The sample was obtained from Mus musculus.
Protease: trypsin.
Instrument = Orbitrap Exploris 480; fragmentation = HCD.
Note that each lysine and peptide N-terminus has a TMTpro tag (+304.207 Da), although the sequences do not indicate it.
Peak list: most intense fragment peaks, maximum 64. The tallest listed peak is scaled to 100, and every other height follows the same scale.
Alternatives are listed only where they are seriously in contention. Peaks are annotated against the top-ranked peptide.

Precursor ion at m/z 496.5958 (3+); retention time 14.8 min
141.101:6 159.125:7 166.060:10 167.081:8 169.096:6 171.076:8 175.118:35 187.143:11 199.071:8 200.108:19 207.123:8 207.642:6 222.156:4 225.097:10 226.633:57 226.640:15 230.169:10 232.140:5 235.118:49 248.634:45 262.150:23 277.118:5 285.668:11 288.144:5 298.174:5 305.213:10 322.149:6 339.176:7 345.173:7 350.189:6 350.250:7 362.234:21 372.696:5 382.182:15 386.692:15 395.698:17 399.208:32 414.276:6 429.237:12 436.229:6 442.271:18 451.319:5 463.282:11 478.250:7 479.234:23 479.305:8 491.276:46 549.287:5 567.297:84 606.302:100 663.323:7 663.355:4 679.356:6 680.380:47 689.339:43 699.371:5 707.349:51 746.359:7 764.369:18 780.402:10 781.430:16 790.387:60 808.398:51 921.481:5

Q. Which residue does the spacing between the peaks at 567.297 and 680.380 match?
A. The observed gap, 113.083, agrees with the residue mass of leucine or isoleucine (L/I), 113.084.

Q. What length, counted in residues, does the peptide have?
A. 11 residues in total.

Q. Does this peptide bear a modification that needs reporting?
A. No, there is none to report.

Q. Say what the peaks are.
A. 175.118 (y1 +R), 262.150 (y2 +S), 399.208 (y3 +H), 200.108 (y3++), 248.634 (y4++ +P), 567.297 (y5 +A), 680.380 (y6 +L), 781.430 (y7 +T), 362.234 (b1 +G), 491.276 (b2 +E), 606.302 (b3 +D), 707.349 (b4 +T), 808.398 (b5 +T), 921.481 (b6 +L), 382.182 (y3-NH3), 478.250 (y4-H2O), 479.234 (y4-NH3), 549.287 (y5-H2O), 663.355 (y6-NH3), 689.339 (b4-H2O), 790.387 (b5-H2O), 463.282 (a2), 679.356 (a4), 780.402 (a5), 141.101 (internal-AP-CO), 169.096 (internal-AP), 207.123 (internal-PH-CO), 225.097 (internal-HS), 235.118 (internal-PH), 322.149 (internal-PHS), 305.213 (cleaved tag)

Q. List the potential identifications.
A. GEDTTLAPHSR (99%)

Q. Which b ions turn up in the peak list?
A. b1, b2, b3, b4, b5 and b6.

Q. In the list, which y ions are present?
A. y1, y2, y3, y4, y5, y6 and y7.

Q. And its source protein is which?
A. Perilipin-5 (Plin5, Q8BVZ1), residues 5 to 15.